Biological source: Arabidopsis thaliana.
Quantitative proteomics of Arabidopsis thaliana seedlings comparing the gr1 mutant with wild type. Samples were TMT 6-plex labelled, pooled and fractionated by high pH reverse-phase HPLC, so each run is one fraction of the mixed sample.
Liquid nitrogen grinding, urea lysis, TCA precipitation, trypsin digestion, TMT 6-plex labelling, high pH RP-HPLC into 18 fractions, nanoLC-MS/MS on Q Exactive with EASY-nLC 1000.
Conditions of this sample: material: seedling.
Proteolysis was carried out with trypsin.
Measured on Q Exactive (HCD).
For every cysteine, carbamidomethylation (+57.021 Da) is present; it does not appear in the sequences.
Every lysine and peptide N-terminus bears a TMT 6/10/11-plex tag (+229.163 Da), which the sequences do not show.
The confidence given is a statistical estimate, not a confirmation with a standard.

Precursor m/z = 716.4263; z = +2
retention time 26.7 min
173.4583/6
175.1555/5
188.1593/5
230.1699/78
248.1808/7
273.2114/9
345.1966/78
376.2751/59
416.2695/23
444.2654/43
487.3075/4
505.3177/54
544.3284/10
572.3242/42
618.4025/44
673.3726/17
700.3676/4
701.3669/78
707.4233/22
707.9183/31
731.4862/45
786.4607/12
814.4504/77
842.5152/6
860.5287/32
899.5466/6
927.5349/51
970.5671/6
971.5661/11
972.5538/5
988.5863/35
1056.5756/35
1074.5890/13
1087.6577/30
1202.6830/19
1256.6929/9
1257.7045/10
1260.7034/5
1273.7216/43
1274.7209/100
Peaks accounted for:
- y(1) +K, 376.2751
- y(2) +E, 505.3177
- y(3) +I, 618.4025
- y(4) +L, 731.4862
- y(5) +E, 860.5287
- y(6) +Q, 988.5863
- y(7) +V, 1087.6577
- y(7)++, 544.3284
- b(1) +D, 345.1966
- b(2) +V, 444.2654
- b(3) +Q, 572.3242
- b(4) +E, 701.3669
- b(5) +L, 814.4504
- b(6) +I, 927.5349
- b(7) +E, 1056.5756
- y(2)-H2O, 487.3075
- y(5)-H2O, 842.5152
- y(6)-NH3, 971.5661
- a(2), 416.2695
- a(4), 673.3726
- a(5), 786.4607
- precursor-H2O++, 707.4233
- precursor-NH3++, 707.9183
- whole tag, 230.1699
Suggested sequence: DVQELIEK (very strong)
PTMs: only the fixed ones
Chemical formula: C58[13C]8H112N12[15N]2O20
Theoretical neutral mass: 1430.8386 Da
Mass error: -0.4 ppm
Cleavages seen: 7 of 7
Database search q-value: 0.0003
Residues whose order the peaks leave open: none